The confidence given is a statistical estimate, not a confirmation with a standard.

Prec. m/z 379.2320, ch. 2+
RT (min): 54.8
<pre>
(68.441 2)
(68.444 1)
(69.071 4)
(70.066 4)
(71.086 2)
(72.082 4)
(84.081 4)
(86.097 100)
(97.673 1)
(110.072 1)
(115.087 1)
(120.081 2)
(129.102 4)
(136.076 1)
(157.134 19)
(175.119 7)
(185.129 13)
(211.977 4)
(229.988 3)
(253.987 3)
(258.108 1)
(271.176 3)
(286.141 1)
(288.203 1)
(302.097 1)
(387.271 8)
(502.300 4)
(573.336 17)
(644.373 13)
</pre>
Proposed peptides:
* IAADVLR - 0.95
Formula: C33H60N10O10 | Explained intensity: 83% | Backbone bonds with an ion: 6 of 6 | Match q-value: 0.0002 | Precursor neutral mass: 756.449 Da | Order not shown by the fragments: none
Fragment annotation: 86.10 [immonium L/I], 157.13 [a2], 573.34 [y5], 644.37 [y6], 185.13 [b2], 387.27 [y3], 175.12 [y1], 502.30 [y4], 72.08 [immonium V], 271.18 [y2-NH3], 288.20 [y2], 286.14 [int(ADV)], 258.11 [int(AAD)]

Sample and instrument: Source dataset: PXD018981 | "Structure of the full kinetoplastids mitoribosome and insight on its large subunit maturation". Species listed for the study: Leishmania tarentolae and Trypanosoma cruzi cruzi. Digestion protease: trypsin. Setup: Q Exactive, HCD.